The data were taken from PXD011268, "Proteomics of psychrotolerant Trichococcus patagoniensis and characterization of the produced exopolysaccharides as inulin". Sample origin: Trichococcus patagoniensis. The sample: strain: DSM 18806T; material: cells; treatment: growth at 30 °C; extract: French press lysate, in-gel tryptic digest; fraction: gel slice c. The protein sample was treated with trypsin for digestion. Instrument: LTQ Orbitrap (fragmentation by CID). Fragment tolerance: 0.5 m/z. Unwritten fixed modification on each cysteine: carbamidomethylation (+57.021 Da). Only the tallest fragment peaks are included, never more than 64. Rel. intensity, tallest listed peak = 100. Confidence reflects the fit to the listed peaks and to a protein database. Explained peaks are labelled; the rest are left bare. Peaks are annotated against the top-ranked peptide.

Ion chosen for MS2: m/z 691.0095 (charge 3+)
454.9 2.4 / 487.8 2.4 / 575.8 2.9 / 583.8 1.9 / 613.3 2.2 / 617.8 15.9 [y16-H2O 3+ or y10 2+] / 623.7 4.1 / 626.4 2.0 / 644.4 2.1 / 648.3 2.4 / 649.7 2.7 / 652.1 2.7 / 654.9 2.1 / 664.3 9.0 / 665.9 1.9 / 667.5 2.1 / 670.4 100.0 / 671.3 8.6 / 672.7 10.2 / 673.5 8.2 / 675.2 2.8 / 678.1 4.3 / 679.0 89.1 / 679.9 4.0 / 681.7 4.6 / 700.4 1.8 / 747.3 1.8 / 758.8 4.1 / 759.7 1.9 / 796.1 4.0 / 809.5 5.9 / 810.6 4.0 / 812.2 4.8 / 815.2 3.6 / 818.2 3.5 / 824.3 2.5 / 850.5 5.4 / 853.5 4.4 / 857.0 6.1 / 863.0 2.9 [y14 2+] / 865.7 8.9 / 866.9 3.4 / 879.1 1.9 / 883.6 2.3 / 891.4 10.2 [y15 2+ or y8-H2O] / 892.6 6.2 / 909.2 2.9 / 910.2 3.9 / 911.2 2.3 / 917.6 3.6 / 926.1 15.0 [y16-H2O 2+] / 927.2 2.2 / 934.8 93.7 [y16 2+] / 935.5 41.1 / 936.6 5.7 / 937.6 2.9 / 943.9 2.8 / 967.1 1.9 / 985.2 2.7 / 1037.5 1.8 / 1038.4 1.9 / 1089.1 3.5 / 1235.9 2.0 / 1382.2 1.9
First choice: TTSGTQIFYYFDGSDLKK (99%)
PTMs: none; Error: +5.8 ppm; Intensity explained: 24%; Bonds covered: 2 of 17; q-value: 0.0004; From protein: Outer membrane lipoprotein-sorting protein (C8U37_103157, A0A2T5IPQ8); Position in protein: 186-203; Organism: Trichococcus patagoniensis; Residues the ladder does not order: S3-G4, T5-K18